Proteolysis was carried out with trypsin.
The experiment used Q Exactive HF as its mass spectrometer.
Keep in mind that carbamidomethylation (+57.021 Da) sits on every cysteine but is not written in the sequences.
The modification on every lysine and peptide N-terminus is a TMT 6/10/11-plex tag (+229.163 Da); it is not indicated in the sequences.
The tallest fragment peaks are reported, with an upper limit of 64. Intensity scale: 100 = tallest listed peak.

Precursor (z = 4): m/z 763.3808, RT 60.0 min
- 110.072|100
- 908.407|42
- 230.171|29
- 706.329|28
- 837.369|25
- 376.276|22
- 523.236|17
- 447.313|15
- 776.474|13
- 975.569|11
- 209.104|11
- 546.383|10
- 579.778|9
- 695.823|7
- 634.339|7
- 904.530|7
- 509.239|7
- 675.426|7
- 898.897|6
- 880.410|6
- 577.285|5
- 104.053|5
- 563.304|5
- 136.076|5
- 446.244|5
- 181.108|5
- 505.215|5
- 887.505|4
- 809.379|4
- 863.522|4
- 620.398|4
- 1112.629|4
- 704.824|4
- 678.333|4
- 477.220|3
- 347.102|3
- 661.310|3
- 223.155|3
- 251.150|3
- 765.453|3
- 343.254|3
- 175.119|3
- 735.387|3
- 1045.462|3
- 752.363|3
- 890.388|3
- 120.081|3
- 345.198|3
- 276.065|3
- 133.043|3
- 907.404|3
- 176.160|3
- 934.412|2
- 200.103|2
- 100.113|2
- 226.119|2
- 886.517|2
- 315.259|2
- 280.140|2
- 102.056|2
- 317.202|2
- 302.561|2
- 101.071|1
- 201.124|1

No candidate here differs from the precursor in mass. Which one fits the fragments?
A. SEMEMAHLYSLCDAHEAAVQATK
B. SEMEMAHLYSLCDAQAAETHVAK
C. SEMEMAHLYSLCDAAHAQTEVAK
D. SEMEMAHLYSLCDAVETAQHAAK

C, i.e. SEMEMAHLYSLCDAAHAQTEVAK. A count of matched b and y ions gives 14 for A, 16 for B, 21 for C and 15 for D.

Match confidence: near certain, 99%
Peak labels:
101.071 imm Q
102.056 imm E
104.053 imm M
110.072 imm H
133.043 imm C(cam)
136.076 imm Y
181.108 internal-AH-CO
200.103 internal-AQ
201.124 internal-SL
209.104 internal-AH
223.155 internal-HL-CO
230.171 whole tag
251.150 internal-HL
276.065 internal-CD
280.140 internal-AAH
317.202 b1
347.102 internal-CDA
376.276 y1
446.244 b2
447.313 y2
523.236 b7++
546.383 y3
577.285 b3
579.778 b8++
661.310 b9++
675.426 y4
678.333 a4
695.823 b10-H2O++
704.824 b10++
706.329 b4
752.363 b11-H2O++
776.474 y5
809.379 a5
837.369 b5
880.410 a6
886.517 y6-H2O
887.505 y6-NH3
890.388 b6-H2O
898.897 b13++
904.530 y6
908.407 b6
934.412 b14++
975.569 y7
1045.462 b7
1112.629 y8